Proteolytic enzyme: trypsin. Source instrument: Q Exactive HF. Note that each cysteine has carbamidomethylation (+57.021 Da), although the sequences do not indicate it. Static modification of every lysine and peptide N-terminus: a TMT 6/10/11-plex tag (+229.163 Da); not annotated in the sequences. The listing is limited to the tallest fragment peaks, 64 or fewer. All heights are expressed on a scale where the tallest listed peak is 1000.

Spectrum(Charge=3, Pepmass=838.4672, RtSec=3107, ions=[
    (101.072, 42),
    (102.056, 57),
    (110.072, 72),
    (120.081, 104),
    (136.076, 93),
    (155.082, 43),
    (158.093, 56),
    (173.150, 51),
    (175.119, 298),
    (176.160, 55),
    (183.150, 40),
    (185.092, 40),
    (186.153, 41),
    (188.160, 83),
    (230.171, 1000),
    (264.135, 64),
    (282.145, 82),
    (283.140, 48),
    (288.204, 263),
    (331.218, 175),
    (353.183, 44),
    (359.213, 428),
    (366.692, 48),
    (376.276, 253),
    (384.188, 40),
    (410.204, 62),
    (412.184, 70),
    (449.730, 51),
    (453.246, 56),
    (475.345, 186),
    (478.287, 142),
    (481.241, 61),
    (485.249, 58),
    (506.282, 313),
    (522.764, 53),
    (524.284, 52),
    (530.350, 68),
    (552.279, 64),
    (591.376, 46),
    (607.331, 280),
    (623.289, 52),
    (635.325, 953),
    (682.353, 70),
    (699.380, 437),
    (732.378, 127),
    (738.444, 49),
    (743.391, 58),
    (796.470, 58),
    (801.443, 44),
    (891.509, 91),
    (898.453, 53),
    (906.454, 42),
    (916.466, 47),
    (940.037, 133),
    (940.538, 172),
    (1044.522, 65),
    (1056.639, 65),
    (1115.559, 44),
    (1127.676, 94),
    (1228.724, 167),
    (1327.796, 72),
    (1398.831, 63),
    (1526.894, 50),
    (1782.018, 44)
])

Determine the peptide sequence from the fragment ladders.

With a charge of 3+, the precursor at m/z 838.4672 amounts to 2512.380 Da as a neutral molecule.

y ladder (C-terminus first), start = water + proton (19.018):
y1 175.119: +156.101 = R
y2 288.204: +113.085 = L/I
y? 699.380: +411.176 = an unresolved gap
y? 1056.639: +357.259 = K(+229.16)
y? 1127.676: +71.037 = A
y? 1228.724: +101.048 = T
y? 1327.796: +99.072 = V
y? 1398.831: +71.035 = A
y? 1526.894: +128.063 = a gap (could be Q, or A + G, in either order)
y? 1782.018: +255.124 = an unresolved gap
Last y ion to MH+: 731.37 = an unresolved gap

b series, N-terminal residue first, counted from a proton (1.007):
b1 359.213: +358.206 = E with the terminal +229.16
b2 506.282: +147.069 = F
b3 635.325: +129.043 = E
b4 732.378: +97.053 = P
b6 916.466: +184.088 = a gap (could be P + S, in either order)
b? 1044.522: +128.056 = a gap (could be Q, or A + G, in either order)
b? 1115.559: +71.037 = A

Across the two ladders, b 916.466 to the complement of y 1526.894: 71.03 = A
Across the two ladders, b 1044.522 to the complement of y 1526.894: 57.02 = G

Together the steps give EFEP<184.088>AGAAVTAK<411.176>LR, with each open stretch written as its mass. Mass does not tell L from I, so L stands for either.

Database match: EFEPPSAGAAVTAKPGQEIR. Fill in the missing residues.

- PS: calculated 184.085, observed 184.088
- PGQE: calculated 411.175, observed 411.176
Whole peptide: calculated 2512.369 Da, measured 2512.380.

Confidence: almost certain
Ions assigned: 101.07 -> imm. Q, 102.06 -> imm. E, 120.08 -> imm. F, 155.08 -> int. PG, 158.09 -> y1-NH3, 175.12 -> y1, 185.09 -> int. PS, 230.17 -> intact tag, 264.14 -> int. PPS-H2O, 282.15 -> int. PPS, 283.14 -> int. PGQ, 288.20 -> y2, 331.22 -> a1, 353.18 -> int. PPSA, 359.21 -> b1, 384.19 -> int. PSAGA, 410.20 -> int. PPSAG, 412.18 -> int. PGQE, 478.29 -> a2, 481.24 -> int. PPSAGA, 506.28 -> b2, 530.35 -> int. TAK, 607.33 -> a3, 635.33 -> b3, 682.35 -> y6-NH3, 699.38 -> y6, 732.38 -> b4, 891.51 -> y16^2, 898.45 -> b6-H2O, 916.47 -> b6, 940.04 -> y17^2, 940.54 -> y17^2 isotope, 1044.52 -> b8, 1056.64 -> y7, 1115.56 -> b9, 1127.68 -> y8, 1228.72 -> y9, 1327.80 -> y10, 1398.83 -> y11, 1526.89 -> y13, 1782.02 -> y16